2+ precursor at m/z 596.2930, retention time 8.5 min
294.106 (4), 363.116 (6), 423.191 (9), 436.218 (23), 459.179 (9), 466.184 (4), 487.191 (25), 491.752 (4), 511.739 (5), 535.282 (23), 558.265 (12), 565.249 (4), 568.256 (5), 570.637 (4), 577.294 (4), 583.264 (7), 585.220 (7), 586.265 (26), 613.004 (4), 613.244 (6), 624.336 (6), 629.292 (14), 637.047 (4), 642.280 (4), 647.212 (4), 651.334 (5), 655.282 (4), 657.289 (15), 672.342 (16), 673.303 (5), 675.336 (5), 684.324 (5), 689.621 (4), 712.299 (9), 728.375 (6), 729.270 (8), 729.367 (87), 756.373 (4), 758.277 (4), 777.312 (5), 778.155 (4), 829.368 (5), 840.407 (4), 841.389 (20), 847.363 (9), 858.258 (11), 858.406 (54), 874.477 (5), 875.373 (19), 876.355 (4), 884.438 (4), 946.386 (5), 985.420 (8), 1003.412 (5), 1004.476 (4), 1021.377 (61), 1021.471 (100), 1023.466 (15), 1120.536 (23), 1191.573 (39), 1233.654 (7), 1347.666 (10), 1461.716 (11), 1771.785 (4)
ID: AVYEGHVSCVK
Confidence: 99%
Lower-ranked matches: n/a
Modified residues: none | Elemental formula: C52H82N14O16S | Error: -3.3 ppm | Matched intensity: 53% | Bonds covered: 8 of 10 | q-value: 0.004 | Protein match: Myotrophin (Mtpn, P62774) | Protein's organism: Mus musculus | Observed mass: 1190.571 Da
Assigned peaks: 436.218 y_4, 535.282 y_5, 672.342 y_6, 729.367 y_7, 858.406 y_8, 1021.471 y_9, 1120.536 y_10, 657.289 b_6, 756.373 b_7, 946.386 b_9, 840.407 y_8-H2O, 841.389 y_8-NH3, 1191.573 prec, 487.191 int YEGH

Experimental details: The sample was obtained from Mus musculus. The peptides were measured without protease digestion. The measurements were made on timsTOF Pro.